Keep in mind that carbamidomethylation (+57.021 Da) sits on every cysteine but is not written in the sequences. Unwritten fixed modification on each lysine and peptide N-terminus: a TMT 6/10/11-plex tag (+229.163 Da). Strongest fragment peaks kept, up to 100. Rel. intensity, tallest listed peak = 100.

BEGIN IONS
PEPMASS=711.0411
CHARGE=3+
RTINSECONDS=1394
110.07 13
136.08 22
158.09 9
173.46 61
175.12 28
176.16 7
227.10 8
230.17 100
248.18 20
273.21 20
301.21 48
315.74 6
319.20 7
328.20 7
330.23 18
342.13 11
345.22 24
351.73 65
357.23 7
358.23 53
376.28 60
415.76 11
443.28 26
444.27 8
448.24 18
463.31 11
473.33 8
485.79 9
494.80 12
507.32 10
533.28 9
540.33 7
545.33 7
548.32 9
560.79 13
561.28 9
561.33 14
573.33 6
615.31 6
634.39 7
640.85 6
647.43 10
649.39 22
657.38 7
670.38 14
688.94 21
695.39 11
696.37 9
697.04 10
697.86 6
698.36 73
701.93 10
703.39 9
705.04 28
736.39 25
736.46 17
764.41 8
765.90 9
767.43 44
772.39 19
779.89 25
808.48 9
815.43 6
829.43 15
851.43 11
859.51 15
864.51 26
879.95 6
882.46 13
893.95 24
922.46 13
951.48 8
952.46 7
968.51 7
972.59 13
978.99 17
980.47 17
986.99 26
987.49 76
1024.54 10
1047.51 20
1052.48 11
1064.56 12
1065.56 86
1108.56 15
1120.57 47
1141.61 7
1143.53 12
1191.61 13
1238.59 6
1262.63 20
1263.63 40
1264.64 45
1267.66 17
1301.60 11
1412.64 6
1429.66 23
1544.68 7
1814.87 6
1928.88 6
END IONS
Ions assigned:
- y1, 175.12
- y3, 345.22
- y5, 573.33
- y6, 736.39
- y7, 851.43
- y8, 980.47
- y9, 1143.53
- y11, 1301.60
- y12, 1429.66
- y13, 1544.68
- b2^2, 351.73
- b3^2, 415.76
- b4^2, 444.27
- b5^2, 494.80
- b7^2, 640.85
- b8^2, 698.36
- b9^2, 779.89
- b10^2, 829.43
- b11^2, 893.95
- b12^2, 922.46
- y1-NH3, 158.09
- y3-NH3, 328.20
- y12-NH3, 1412.64
- b5-H2O^2, 485.79
- precursor-H2O^3, 705.04
- Imm-Y, 136.08
- cleaved tag, 230.17
Assignment: KDQGTYEDYVEGLR
P(correct): 0.99
Runners-up: none close
Modified residues: only the fixed ones | Molecular formula: C88[13C]8H149N21[15N]2O31 | Calculated mass: 2130.0999 Da | Mass error: +0.7 ppm | Bond coverage: 13 of 13 | Species: Homo sapiens | Peptide ends: one end was not made by the enzyme | Residues whose order the peaks leave open: none

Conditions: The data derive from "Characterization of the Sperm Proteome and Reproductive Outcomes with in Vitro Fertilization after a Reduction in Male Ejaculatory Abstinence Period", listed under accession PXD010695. The analysed material came from Homo sapiens. Experimental condition: material: sperm from semen; clinical group: normal. Enzyme: trypsin. These are HCD spectra acquired on Orbitrap Fusion.